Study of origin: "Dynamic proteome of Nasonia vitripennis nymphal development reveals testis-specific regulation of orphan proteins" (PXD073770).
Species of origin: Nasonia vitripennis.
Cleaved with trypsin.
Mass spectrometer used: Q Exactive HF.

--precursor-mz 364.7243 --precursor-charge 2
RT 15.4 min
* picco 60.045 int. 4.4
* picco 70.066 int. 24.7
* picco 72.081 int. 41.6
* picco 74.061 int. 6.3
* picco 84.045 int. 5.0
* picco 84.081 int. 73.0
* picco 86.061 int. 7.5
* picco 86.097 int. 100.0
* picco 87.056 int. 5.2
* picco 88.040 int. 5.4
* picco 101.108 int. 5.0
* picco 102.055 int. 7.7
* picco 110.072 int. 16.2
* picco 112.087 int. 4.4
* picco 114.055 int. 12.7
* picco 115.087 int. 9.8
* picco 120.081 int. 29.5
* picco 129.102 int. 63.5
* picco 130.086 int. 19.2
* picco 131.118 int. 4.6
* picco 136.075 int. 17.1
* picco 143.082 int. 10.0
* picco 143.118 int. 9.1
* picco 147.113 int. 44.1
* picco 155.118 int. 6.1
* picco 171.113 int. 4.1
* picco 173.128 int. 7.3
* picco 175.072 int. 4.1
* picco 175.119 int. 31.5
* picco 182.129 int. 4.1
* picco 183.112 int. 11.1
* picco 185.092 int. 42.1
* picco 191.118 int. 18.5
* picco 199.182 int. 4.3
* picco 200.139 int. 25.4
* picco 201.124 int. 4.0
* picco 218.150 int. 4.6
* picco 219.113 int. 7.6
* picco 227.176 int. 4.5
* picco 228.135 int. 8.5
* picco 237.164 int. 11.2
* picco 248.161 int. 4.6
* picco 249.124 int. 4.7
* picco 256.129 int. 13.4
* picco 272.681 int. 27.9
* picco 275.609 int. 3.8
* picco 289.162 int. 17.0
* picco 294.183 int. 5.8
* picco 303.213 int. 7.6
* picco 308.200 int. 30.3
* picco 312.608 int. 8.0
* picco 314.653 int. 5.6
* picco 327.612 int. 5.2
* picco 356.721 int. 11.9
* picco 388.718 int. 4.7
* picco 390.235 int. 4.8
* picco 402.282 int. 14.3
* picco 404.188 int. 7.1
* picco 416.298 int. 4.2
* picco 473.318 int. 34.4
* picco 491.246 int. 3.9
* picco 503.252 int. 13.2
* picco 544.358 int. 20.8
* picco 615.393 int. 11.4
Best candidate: SPAAVKR (low, 55%); or SAPAVKR (very low, 20%); or another sequence or form (very low, 25%)
Two adjacent residues could be the other way round.
Measured neutral mass: 727.434 Da
What each peak is (best match): a1 = 60.045 | imm P = 70.066 | imm V = 72.081 | imm K-17 = 84.081 | imm K = 101.108 | imm R-17 = 112.087 | y1 = 175.119 | b2 = 185.092 | a3 = 228.135 | y4^2 = 237.164 | b3 = 256.129 | y5^2 = 272.681 | y2 = 303.213 | y3 = 402.282 | y4 = 473.318 | y5 = 544.358